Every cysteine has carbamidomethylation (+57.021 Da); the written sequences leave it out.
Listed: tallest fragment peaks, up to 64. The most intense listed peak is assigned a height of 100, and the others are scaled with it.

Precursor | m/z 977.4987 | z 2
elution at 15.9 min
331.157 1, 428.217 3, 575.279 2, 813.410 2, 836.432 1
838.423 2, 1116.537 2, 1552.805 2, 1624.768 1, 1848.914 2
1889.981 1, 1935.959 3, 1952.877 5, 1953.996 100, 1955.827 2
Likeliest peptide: LSSNPSHLEAVYPVVEGR
Assignment confidence: toss-up
Observed mass: 1952.983 Da
What each peak is: y14 = 1552.805, b8 = 836.432, precursor = 1953.996

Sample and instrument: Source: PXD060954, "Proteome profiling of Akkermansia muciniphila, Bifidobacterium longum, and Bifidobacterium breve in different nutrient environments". The sample derives from Akkermansia muciniphila ATCC BAA-835. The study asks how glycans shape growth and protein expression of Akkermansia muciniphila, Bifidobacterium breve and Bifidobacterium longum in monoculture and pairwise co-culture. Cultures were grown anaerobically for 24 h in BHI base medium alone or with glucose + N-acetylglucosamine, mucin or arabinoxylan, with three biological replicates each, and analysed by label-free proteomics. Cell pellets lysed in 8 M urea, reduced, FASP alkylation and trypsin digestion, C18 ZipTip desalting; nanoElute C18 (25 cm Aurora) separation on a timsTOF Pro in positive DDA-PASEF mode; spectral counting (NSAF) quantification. Experimental condition: strain: ATCC BAA-835; treatment: monoculture; medium: BHI base medium; material: cell pellet; time: 24 h. Proteins were subjected to digestion with trypsin. Measurements were performed with timsTOF Pro as the instrument.